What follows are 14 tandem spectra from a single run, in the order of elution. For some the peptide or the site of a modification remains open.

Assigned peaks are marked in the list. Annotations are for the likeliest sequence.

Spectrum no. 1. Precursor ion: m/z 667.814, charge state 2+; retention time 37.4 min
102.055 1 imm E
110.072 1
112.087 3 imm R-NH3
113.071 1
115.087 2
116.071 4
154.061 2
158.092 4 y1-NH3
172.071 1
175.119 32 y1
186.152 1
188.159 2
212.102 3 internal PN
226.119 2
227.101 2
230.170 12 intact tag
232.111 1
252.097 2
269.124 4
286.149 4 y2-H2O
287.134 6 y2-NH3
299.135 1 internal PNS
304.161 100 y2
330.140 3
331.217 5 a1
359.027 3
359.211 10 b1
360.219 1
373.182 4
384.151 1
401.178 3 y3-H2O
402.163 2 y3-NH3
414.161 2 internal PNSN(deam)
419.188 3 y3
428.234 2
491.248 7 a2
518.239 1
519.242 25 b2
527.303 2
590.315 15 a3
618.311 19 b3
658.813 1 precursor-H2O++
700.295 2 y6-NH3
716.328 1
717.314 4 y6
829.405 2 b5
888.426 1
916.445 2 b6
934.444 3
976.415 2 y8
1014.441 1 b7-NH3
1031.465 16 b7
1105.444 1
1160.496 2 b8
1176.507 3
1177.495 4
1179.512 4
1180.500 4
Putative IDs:
* (tmt)-EC(cam)VPNSN(deam)ER [very strong]

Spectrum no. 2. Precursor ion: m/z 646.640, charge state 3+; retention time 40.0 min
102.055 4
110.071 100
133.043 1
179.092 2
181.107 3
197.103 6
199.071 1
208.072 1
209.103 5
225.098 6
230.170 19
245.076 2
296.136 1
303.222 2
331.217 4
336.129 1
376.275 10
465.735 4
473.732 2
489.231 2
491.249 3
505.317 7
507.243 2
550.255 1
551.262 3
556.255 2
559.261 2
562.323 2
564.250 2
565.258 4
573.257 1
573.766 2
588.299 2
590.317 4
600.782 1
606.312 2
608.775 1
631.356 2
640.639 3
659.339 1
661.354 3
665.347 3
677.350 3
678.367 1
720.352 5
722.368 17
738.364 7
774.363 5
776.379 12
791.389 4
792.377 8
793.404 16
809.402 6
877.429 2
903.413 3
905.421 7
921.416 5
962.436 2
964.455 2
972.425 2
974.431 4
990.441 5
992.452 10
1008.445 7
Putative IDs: none found

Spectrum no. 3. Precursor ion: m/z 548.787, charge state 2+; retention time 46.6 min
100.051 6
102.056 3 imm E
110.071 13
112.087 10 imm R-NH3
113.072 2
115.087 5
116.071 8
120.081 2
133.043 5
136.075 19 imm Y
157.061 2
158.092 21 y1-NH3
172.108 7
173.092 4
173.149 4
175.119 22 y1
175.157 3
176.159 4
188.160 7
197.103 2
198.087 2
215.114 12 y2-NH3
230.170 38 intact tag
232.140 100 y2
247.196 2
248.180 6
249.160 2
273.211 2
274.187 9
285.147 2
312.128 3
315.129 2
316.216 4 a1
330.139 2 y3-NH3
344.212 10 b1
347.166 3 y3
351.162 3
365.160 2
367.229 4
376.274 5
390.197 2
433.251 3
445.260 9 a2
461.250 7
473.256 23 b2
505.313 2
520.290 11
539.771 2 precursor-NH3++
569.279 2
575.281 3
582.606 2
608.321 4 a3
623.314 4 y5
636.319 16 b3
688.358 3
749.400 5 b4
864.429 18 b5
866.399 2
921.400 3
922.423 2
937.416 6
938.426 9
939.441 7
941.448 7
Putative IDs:
* (tmt)-NEYLDGR at M+1 [very strong]

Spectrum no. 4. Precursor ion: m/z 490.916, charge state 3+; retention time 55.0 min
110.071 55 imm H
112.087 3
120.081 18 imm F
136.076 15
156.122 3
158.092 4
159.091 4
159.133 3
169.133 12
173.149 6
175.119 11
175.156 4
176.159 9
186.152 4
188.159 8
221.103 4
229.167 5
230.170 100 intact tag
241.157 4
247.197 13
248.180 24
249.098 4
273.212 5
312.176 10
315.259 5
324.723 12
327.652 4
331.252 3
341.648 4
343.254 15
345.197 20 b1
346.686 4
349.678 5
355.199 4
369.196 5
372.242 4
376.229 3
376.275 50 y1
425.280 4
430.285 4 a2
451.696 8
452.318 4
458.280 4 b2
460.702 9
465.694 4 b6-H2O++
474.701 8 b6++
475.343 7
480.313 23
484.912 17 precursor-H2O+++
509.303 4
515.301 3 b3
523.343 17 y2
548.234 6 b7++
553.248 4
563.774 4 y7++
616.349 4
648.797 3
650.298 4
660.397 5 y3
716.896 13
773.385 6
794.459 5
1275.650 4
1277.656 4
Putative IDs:
* (tmt)-DLGEEHFK(tmt) with a calcium ion in place of two protons (+37.947 Da) (unlocalised) [strong]

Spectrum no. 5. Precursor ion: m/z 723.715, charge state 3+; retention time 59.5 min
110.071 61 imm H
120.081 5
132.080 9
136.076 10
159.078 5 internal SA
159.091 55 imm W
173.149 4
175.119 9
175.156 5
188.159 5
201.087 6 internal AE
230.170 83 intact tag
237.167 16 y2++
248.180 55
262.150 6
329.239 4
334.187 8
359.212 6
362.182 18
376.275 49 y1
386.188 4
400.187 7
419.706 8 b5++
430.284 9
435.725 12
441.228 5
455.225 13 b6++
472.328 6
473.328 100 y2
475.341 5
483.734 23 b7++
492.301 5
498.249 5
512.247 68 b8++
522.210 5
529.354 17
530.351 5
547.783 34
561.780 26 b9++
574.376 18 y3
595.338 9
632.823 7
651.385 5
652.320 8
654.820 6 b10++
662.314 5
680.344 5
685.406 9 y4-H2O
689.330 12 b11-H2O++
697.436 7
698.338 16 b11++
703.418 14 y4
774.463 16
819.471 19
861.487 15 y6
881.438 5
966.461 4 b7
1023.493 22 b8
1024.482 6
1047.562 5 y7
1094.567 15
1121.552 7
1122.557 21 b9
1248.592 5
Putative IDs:
* (tmt)-Q(-nh3)IHC(cam)SAGGVWSAETPK(tmt) [very weak]

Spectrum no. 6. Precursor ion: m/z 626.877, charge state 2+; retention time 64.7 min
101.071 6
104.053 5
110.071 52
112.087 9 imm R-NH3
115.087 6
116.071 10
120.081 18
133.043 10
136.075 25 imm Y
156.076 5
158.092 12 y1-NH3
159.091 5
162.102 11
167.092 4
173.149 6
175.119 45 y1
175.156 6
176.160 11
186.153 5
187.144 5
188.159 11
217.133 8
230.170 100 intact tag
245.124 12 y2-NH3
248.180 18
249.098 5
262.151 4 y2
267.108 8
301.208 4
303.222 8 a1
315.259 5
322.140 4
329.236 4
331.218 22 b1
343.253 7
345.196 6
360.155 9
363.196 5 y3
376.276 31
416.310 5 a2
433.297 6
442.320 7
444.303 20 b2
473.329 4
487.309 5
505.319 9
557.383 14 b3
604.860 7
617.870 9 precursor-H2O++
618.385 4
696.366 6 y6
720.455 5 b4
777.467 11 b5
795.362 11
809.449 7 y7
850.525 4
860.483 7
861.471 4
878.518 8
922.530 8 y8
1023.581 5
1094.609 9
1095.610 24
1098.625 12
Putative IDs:
* (tmt)-TLIYGLTSR [weak]
* (tmt)-TIIYGSTIR [very weak]

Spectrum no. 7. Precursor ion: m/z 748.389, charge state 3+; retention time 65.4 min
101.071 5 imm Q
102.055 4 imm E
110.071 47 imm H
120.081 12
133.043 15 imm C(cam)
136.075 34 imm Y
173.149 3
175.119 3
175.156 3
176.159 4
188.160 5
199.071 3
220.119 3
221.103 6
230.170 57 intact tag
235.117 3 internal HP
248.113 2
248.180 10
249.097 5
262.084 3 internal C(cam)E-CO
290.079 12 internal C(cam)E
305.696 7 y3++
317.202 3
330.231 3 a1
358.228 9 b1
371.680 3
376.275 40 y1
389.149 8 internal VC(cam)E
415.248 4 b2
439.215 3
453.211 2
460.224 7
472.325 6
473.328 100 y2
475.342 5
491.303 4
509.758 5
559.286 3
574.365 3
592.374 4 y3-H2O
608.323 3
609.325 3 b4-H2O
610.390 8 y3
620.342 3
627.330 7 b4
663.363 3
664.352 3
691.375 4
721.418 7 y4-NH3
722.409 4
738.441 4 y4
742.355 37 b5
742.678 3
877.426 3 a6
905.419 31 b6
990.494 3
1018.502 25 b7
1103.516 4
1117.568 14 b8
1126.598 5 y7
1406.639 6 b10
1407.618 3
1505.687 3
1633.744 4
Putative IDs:
* (tmt)-QGPDDYLVC(cam)EVQHPK(tmt) [very strong]

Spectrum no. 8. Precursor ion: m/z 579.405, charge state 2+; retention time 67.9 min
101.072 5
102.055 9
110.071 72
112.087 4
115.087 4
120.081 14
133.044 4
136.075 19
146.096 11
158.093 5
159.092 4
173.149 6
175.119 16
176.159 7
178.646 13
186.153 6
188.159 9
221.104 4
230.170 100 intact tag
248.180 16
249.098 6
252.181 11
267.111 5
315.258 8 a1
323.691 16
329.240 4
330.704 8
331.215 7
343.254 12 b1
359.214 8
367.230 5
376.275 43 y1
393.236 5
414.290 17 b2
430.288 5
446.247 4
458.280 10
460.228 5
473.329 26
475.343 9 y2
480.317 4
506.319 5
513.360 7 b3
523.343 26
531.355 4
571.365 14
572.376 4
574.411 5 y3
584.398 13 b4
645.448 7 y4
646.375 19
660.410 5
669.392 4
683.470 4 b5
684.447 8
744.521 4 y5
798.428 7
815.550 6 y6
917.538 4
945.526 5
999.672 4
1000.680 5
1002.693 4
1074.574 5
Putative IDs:
* (tmt)-LAVAVVK(tmt) [very strong]

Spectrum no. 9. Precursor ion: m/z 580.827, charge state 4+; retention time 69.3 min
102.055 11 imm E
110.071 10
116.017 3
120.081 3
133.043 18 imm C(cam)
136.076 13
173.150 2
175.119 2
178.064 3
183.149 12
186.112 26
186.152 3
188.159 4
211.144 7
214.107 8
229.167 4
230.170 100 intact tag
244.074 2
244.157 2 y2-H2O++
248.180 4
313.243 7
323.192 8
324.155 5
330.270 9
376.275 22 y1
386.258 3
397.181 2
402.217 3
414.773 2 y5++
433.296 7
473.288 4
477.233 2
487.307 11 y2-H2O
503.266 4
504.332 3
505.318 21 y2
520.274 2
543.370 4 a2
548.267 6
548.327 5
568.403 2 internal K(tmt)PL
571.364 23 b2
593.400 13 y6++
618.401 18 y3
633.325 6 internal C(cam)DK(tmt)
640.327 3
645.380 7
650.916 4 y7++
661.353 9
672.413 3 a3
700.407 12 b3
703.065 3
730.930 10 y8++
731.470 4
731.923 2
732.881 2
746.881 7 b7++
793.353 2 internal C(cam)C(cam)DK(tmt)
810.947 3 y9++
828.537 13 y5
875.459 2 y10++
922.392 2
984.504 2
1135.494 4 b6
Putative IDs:
* (tmt)-LK(succ)EC(cam)C(cam)DK(tmt)PLLEK(tmt) [strong]

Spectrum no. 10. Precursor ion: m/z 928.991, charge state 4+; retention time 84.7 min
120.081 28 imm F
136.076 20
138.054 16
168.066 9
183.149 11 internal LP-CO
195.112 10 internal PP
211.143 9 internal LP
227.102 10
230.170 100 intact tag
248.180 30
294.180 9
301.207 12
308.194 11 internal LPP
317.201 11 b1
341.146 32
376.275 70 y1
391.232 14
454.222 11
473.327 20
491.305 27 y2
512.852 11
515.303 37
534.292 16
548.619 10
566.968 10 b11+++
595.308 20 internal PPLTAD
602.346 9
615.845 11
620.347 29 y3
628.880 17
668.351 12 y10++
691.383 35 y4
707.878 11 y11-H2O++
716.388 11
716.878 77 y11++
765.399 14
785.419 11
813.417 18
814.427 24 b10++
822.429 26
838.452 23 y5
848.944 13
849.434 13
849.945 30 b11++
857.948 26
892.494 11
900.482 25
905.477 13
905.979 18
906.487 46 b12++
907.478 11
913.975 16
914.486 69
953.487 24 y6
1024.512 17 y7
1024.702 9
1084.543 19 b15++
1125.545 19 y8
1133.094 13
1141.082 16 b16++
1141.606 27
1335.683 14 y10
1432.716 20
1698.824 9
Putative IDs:
* (tmt)-SHC(cam)IAEVEK(tmt)DAIP(ox)ENLPPLTADFAEDK(tmt) [very weak]
* (tmt)-SH(ox)C(cam)IAEVEK(tmt)DAIPENLPPLTADFAEDK(tmt) [very weak]
The doubt is over which residue is modified.

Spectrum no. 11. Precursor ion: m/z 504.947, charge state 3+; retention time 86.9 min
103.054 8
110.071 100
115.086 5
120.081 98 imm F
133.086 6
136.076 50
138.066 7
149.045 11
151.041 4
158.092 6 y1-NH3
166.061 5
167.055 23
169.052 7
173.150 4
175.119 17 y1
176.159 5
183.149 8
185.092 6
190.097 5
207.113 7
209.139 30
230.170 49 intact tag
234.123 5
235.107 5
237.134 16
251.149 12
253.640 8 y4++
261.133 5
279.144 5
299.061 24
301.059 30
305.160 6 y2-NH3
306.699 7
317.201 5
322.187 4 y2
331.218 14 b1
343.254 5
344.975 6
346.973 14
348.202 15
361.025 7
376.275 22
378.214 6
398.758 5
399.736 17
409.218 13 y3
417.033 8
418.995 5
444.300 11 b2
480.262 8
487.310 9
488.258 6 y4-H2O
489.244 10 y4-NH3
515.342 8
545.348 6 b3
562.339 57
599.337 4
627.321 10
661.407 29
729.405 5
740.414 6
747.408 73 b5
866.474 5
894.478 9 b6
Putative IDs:
* (tmt)-TITSDFIPSFR [very strong]

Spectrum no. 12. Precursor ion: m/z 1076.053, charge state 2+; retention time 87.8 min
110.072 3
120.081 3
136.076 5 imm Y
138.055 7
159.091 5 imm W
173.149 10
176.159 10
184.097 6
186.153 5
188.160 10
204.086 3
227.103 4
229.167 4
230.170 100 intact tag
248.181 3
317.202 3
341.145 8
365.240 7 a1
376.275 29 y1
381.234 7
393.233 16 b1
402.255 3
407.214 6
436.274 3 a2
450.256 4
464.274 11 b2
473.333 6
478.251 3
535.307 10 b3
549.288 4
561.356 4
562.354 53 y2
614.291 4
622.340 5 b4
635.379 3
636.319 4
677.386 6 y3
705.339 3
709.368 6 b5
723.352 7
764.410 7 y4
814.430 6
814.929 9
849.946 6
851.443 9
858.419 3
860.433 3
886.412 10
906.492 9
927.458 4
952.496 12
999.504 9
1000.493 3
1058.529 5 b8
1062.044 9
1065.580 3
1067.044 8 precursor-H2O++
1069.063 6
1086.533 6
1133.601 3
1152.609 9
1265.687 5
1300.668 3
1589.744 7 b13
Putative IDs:
* (tmt)-YAASSYVSLTDSDWK(tmt) [moderate]

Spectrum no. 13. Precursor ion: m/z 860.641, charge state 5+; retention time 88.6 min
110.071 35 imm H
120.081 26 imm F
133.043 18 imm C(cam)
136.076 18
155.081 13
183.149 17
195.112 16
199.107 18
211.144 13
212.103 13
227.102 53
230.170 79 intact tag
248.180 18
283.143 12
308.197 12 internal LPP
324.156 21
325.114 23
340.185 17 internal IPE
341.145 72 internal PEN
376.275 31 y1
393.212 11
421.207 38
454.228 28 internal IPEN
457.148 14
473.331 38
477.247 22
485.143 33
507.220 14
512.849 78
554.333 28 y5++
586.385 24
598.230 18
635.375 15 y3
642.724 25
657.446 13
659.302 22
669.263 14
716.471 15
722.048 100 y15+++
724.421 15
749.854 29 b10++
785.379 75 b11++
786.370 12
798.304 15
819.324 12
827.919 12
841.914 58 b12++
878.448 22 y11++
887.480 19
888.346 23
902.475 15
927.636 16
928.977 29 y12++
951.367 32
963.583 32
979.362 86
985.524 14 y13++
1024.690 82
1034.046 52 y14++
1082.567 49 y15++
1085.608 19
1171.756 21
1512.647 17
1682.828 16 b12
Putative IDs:
* (tmt)-SHC(cam)IAEVEK(succ)DAIPENLPPLTADFAEDK(tmt)DVC(cam)K(tmt) [weak]

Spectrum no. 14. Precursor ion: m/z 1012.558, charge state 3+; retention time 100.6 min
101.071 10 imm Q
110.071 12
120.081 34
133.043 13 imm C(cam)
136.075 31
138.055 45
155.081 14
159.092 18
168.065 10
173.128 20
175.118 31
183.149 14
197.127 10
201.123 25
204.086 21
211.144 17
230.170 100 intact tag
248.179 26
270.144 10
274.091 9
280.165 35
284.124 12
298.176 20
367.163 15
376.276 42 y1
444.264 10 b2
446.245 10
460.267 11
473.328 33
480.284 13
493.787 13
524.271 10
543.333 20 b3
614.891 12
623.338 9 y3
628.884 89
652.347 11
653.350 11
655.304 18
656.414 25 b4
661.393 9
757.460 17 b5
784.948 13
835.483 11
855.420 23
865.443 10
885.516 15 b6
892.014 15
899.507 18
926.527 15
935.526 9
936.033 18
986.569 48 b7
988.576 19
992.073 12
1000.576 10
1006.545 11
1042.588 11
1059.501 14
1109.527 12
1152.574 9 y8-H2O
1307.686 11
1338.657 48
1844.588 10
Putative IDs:
* (tmt)-DVVLTQTPLSLSIIPGEM(ox)ASISC(cam)K(tmt) at M+2 [weak]
* (tmt)-DVVLTQTPLSLSIIP(ox)GEMASISC(cam)K(tmt) at M+2 [weak]
The doubt is over which residue is modified.

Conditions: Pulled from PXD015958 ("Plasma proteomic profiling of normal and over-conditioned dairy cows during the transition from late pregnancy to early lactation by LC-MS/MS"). The sample comes from Bos taurus. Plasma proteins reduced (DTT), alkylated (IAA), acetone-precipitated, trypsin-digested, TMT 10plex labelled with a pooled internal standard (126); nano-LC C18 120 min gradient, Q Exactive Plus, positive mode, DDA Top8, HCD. Sample conditions: strain: Holstein; material: blood plasma. Cleaved with trypsin. Which instrument? Q Exactive Plus.